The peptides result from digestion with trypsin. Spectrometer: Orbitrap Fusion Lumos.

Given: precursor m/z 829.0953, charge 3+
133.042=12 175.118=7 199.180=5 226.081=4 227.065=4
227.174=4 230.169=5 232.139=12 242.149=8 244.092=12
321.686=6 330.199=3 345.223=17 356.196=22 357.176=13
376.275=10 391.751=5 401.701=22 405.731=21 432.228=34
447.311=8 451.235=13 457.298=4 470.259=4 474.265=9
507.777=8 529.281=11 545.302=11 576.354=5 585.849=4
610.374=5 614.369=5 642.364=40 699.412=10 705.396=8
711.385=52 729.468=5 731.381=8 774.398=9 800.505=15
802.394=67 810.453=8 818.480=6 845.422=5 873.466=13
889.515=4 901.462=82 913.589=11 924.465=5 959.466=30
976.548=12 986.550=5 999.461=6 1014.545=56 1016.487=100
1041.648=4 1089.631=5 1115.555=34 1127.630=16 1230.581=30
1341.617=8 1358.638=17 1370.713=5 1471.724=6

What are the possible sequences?
[+229.1629]-SDPLC[+57.0215]VLLQDVGGGNWAELGR
Chance of being right: 99%

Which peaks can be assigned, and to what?
imm. C(cam) at 133.042, y1 at 175.118, int LL-CO at 199.180, int LL at 227.174, intact tag at 230.169, y2 at 232.139, int LQ at 242.149, int QD at 244.092, y3 at 345.223, int LQD at 357.176, b2 at 432.228, int LLQD at 470.259, y4 at 474.265, b3 at 529.281, y5 at 545.302, a4 at 614.369, b4 at 642.364, y6 at 731.381, a5 at 774.398, b5 at 802.394, y7 at 845.422, a6 at 873.466, b6 at 901.462, y9 at 959.466, a7 at 986.550, y10-NH3 at 999.461, b7 at 1014.545, y10 at 1016.487, y11 at 1115.555, b8 at 1127.630, y12 at 1230.581, y13-NH3 at 1341.617, y13 at 1358.638, b10 at 1370.713, y14 at 1471.724

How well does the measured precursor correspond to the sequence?
m/z calculated: 829.0951. Resulting error: +0.3 ppm.

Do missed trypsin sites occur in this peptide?
No missed cleavages.

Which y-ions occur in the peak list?
y1, y2, y3, y4, y5, y6, y7, y9, y10, y11, y12, y13 and y14.